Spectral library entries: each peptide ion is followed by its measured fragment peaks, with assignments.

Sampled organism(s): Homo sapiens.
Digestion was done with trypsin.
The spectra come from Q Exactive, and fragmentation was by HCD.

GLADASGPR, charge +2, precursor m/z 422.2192
102.055  3.9
110.071  17.0
112.087  4.9 (Imm-R-NH3)
115.086  4.1
120.081  16.4
129.102  58.2
130.086  12.6
136.075  14.2
143.118  46.5 (a2+)
146.060  3.9
147.112  13.6
155.081  3.9
157.133  5.8
158.092  4.0 (y1-NH3+)
159.076  4.8
171.112  19.8 (b2+)
173.128  8.7
175.119  22.5 (y1+)
183.055  3.9
193.097  5.3
200.139  7.7
208.086  4.2
255.144  6.1 (y2-NH3+)
262.139  5.9
272.171  4.5 (y2+)
329.192  4.5 (y3+)
338.698  12.7
343.184  9.4
351.196  7.0
364.695  9.7
373.208  100.0
416.224  10.4 (y4+)
487.261  20.6 (y5+)
588.307  10.8
602.287  21.9 (y6+)
642.412  6.7
673.323  40.7 (y7+)
685.361  4.4
693.284  6.1
731.417  5.9
Match confidence: firm, 99%

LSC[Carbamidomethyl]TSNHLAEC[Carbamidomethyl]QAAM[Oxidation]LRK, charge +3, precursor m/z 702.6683
110.071  7.1 (Imm-H)
129.102  10.7 (y1-H2O+)
133.043  18.5 (Imm-C(cam))
147.113  5.6 (y1+)
173.128  19.2 (a2+)
175.119  6.5
201.123  11.8 (b2+)
343.143  7.4 (b3-H2O+)
442.241  6.1
485.258  18.5
499.263  7.7
563.334  4.2 (y4+)
570.298  11.1
570.370  6.3 (y5-CH4SO+)
571.306  100.0
615.288  18.6
634.369  13.4 (y5+)
641.409  10.2 (y6-CH4SO+)
685.342  13.9
705.408  15.2 (y6+)
722.363  6.2 (y12++)
769.464  5.1 (y7-CH4SO+)
790.900  4.9 (y14-CH4SO++)
800.336  6.3 (b7+)
822.898  6.1 (y14++)
833.467  6.9 (y7+)
841.424  6.8 (y15-CH4SO++)
873.422  12.6 (y15++)
921.437  9.1 (y16-CH4SO++)
929.499  5.2 (y8-CH4SO+)
944.929  5.5 (y16-NH3++)
953.438  9.6 (y16++)
956.447  4.3
964.956  12.2 (y17-CH4SO++)
993.496  6.3 (y8+)
996.954  13.9 (y17++)
1122.538  5.8 (y9+)
1129.574  8.3 (y10-CH4SO+)
1193.575  12.8 (y10+)
1306.663  5.3 (y11+)
Match confidence: firm, 99%

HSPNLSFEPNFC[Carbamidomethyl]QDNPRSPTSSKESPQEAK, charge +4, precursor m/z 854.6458
102.055  19.4 (Imm-E)
110.071  41.9 (Imm-H)
120.081  67.4 (Imm-F)
129.102  44.8 (y1-H2O+)
136.075  21.6
212.103  47.2 (internal PN)
218.150  20.7 (y2+)
225.098  92.5 (b2+)
237.134  14.8
549.277  23.5 (b5+)
572.302  19.0 (y5+)
618.297  36.2 (b6-H2O+)
636.308  24.3 (b6+)
659.334  22.9 (y6+)
684.836  16.8
688.329  15.3 (internal PNLSFE)
765.363  24.9 (b7-H2O+)
769.082  44.8
783.377  29.5 (b7+)
788.375  26.8 (y7+)
814.914  17.1 (y15++)
829.712  17.8
833.108  27.9
835.385  79.5 (y22+++)
850.391  29.1 (prec-NH3++++)
850.642  35.4 (prec-NH3++++ iso1)
871.935  25.3 (y16++)
894.408  24.6 (b8-H2O+)
912.418  87.4 (b8+)
929.452  16.9 (y17++)
993.479  24.1 (y18++)
1064.491  19.4 (y28+++)
1073.493  45.1 (y19++)
1123.514  20.0 (b10+)
1147.027  25.2 (y20++)
1153.121  46.5
1204.045  15.4 (y21++)
1244.066  17.9 (y22-NH3++)
1252.574  100.0 (y22++)
1434.651  19.9
Match confidence: firm, 99%

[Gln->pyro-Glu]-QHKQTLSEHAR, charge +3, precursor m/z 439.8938
101.071  4.6 (Imm-Q)
110.071  20.0 (Imm-H)
129.102  26.7
147.112  4.8
175.119  17.9 (y1+)
176.082  4.7
187.144  7.1
192.111  21.5 (y3++)
221.103  35.4 (a2+)
246.156  19.0 (y2+)
247.627  6.2 (y4-H2O++)
249.098  45.0 (b2+)
266.124  4.5
289.656  9.5
294.648  9.4 (b5-H2O++)
300.148  10.9 (y5++)
328.678  10.0
337.192  5.6
337.684  12.4
346.197  19.8
351.190  5.2 (b6-H2O++)
356.689  4.9 (y6++)
366.188  4.7 (y3-NH3+)
377.193  11.9 (b3+)
383.215  41.4 (y3+)
433.890  8.5 (prec-H2O+++)
462.237  5.9 (y8-H2O++)
462.731  8.1 (y8-NH3++)
487.240  4.8 (b4-H2O+)
494.246  5.6 (y4-H2O+)
505.251  8.7 (b4+)
512.257  26.0 (y4+)
581.278  9.2 (y5-H2O+)
582.262  7.6 (y5-NH3+)
588.287  9.9 (b5-H2O+)
599.288  100.0 (y5+)
606.297  10.4 (b5+)
712.373  14.0 (y6+)
813.419  12.4 (y7+)
941.469  5.0
Match confidence: firm, 99%

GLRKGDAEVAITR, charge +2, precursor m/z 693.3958
110.071  20.3
115.086  10.1
129.102  57.5
136.061  7.3
136.076  16.9
143.117  6.5 (a2+)
147.112  7.3
154.049  14.9
171.112  6.7 (b2+)
173.345  11.6
175.119  54.2 (y1+)
209.347  15.9
235.074  7.8
259.139  21.7 (y2-NH3+)
303.870  6.4
327.213  26.9 (b3+)
499.277  6.1 (b10++)
530.295  13.8 (y10++)
559.355  24.8 (y5+)
577.271  7.5
599.828  7.1 (y11-NH3++)
627.355  94.7 (b6+)
671.387  6.0
675.876  41.8
684.388  8.0 (prec-H2O++)
684.820  7.9
684.881  84.2 (prec-NH3++)
759.433  100.0 (y7+)
827.433  19.2 (b8+)
828.895  7.6
874.456  7.8 (y8+)
893.449  10.3
922.445  8.1
931.482  31.5 (y9+)
997.539  19.1 (b10+)
1059.578  45.1 (y10+)
1110.624  16.8 (b11+)
1193.663  8.2 (b12-H2O+)
1211.674  18.6 (b12+)
1232.633  8.7
Match confidence: firm, 99%